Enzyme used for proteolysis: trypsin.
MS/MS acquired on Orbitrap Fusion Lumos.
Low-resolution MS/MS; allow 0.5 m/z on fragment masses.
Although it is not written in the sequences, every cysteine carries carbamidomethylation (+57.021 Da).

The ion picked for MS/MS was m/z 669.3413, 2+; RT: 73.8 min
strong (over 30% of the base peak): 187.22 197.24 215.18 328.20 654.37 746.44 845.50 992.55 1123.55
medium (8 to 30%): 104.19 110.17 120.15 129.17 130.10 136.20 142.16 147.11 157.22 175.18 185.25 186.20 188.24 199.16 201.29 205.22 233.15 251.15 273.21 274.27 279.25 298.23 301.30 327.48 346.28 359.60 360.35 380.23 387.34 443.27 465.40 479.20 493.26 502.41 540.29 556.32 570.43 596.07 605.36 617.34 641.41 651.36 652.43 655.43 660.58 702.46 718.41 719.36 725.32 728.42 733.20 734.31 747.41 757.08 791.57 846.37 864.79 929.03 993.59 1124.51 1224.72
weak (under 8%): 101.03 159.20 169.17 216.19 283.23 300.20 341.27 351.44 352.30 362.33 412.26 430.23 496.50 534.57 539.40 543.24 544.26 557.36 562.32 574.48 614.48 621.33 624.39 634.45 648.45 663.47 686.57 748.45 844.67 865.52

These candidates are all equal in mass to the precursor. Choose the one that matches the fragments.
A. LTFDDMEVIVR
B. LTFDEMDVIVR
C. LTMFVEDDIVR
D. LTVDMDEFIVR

C; LTMFVEDDIVR.

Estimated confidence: high, 99%
Peak labels:
m/z 175.18: y1
m/z 274.27: y2
m/z 387.34: y3
m/z 502.41: y4
m/z 617.34: y5
m/z 746.44: y6
m/z 845.50: y7
m/z 992.55: y8
m/z 1123.55: y9
m/z 562.32: y9++
m/z 1224.72: y10
m/z 215.18: b2
m/z 346.28: b3
m/z 493.26: b4
m/z 157.22: y1-H2O
m/z 300.20: y5-H2O++
m/z 728.42: y6-H2O
m/z 197.24: b2-H2O
m/z 328.20: b3-H2O
m/z 574.48: b5-H2O
m/z 187.22: a2
m/z 465.40: a4
m/z 660.58: parent-H2O++
m/z 104.19: imm. M
m/z 120.15: imm. F
m/z 747.41: y6 13C
m/z 846.37: y7 13C
m/z 993.59: y8 13C
m/z 1124.51: y9 13C